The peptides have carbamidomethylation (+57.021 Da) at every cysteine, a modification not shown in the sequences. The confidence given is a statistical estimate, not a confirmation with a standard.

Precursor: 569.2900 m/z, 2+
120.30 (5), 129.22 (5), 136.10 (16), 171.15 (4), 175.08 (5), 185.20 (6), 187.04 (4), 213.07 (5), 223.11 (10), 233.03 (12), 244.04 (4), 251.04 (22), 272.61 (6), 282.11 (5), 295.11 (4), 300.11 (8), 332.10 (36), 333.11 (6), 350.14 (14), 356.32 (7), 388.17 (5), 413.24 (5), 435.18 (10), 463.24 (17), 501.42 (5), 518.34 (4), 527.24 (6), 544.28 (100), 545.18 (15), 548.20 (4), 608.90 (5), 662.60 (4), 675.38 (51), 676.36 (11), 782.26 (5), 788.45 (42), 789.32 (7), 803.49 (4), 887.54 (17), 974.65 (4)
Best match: YSVLMPNTGR - 99%
Modifications: none
Theoretical neutral mass: 1136.5648 Da
Error: +0.5 ppm
Taxon: Methylorubrum extorquens
Neutral mass: 1136.565 Da
Ions assigned: y(1) = 175.08, y(5) = 544.28, y(5)^2+ = 272.61, y(6) = 675.38, y(7) = 788.45, y(8) = 887.54, y(9) = 974.65, b(2) = 251.04, b(3) = 350.14, b(4) = 463.24, y(5)-NH3 = 527.24, b(2)-H2O = 233.03, b(3)-H2O = 332.10, a(2) = 223.11, a(4) or y(8)-H2O^2+ = 435.18, y(5) isotope = 545.18, y(6) isotope = 676.36, y(7) isotope = 789.32

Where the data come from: The sample material stems from Methylorubrum extorquens PA1. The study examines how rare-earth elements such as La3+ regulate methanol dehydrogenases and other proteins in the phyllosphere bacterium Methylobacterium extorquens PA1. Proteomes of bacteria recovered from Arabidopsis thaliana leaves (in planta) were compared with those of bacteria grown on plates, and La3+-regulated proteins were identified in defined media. Sample conditions: strain: PA1; material: bacterial cells. Proteins were subjected to digestion with trypsin. The instrument in this experiment was Orbitrap Fusion; ions were fragmented by HCD. Fragment m/z values are accurate only to about 0.5.